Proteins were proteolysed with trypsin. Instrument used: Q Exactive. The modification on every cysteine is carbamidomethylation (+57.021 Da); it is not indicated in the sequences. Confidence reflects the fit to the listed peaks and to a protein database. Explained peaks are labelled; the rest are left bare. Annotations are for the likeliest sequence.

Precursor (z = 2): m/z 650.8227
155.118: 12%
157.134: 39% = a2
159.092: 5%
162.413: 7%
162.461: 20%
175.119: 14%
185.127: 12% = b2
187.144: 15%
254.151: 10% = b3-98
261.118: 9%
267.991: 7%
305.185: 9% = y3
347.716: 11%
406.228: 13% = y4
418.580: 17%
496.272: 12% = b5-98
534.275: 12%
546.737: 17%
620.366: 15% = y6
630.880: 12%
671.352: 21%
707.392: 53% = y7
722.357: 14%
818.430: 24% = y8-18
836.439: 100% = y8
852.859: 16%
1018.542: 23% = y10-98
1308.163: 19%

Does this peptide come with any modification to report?
Yes, the peptide bears phosphorylation on S3.

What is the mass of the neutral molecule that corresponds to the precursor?
Take the m/z, subtract 1.00728, multiply what remains by 2, and you get 1299.631 Da.

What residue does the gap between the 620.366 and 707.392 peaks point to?
gap=87.026; residue=serine (S); residue mass=87.032

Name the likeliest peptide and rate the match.
ALS[+79.9663]IESLTTASK
Reliability: almost certain

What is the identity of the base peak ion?
That peak, m/z 836.439, is y8: the last 8 residues (ESLTTASK), charge 1+.

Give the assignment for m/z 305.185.
The peak at m/z 305.185 is y3: the last 3 residues (ASK), charge 1+.

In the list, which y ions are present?
y3, y4, y6, y7 and y8.